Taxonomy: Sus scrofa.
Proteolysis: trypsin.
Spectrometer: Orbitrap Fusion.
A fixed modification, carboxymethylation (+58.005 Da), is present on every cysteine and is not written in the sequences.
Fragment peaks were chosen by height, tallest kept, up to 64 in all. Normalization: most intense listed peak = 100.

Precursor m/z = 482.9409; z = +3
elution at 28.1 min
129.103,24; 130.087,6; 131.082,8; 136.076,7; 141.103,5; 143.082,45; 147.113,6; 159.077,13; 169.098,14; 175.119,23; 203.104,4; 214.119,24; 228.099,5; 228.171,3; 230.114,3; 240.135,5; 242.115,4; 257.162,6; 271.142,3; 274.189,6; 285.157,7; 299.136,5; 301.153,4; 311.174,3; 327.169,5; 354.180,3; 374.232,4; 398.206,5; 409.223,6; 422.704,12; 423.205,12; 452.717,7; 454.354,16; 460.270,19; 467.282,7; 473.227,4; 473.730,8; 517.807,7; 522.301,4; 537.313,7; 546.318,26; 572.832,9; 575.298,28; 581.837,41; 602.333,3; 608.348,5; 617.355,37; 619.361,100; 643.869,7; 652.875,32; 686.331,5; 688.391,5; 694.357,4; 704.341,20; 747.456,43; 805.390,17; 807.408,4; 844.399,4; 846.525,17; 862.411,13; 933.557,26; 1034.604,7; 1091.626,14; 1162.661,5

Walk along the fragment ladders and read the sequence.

Precursor record: m/z 482.9409 | charge 3+ | neutral mass 1445.801 Da.

Beginning at water plus a proton (19.018), read the y ions from the C-terminus:
y1 175.119: +156.101 = R
y3 409.223: +234.104 = perhaps A + Y, or F + S, or H + P (order unknown)
y4 522.301: +113.078 = L/I
y5 619.361: +97.060 = P
y6 747.456: +128.095 = K
y7 846.525: +99.069 = V
y8 933.557: +87.032 = S
y9 1034.604: +101.047 = T
y10 1091.626: +57.022 = G
y11 1162.661: +71.035 = A
Between the last y ion and the whole peptide (MH+): 284.15 = perhaps F + H, or Q + R (order unknown)

b series, read from the N-terminus, starting from a proton (1.007):
b2 143.082: +142.075 = tentatively A + A
b3 214.119: +71.037 = A
b4 285.157: +71.038 = A

Reading, N- to C-terminus: (142.075 Da)AAAGTSVKPL(234.104 Da)R (unresolved stretches are given as masses). L stands for leucine or isoleucine, which have the same mass.

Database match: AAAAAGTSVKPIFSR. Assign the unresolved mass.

- AA: calculated 142.074, observed 142.075
- FS: calculated 234.100, observed 234.104
Whole peptide: calculated 1445.799 Da, measured 1445.801.

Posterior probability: 0.99
Fragment matches: 175.119 = y1 +R, 409.223 = y3 +FS, 522.301 = y4 +I, 619.361 = y5 +P, 747.456 = y6 +K, 374.232 = y6++, 846.525 = y7 +V, 933.557 = y8 +S, 467.282 = y8++, 1034.604 = y9 +T, 517.807 = y9++, 1091.626 = y10 +G, 546.318 = y10++, 1162.661 = y11 +A, 581.837 = y11++, 617.355 = y12++ +A, 652.875 = y13++ +A, 688.391 = y14++ +A, 143.082 = b2 +AA, 214.119 = b3 +A, 285.157 = b4 +A, 602.333 = y5-NH3, 537.313 = y10-H2O++, 572.832 = y11-H2O++, 608.348 = y12-H2O++, 643.869 = y13-H2O++, 257.162 = a4, 131.082 = int GT-CO, 159.077 = int GT, 228.171 = int VK, 230.114 = int AGT, 271.142 = int AAAG, 301.153 = int AAGT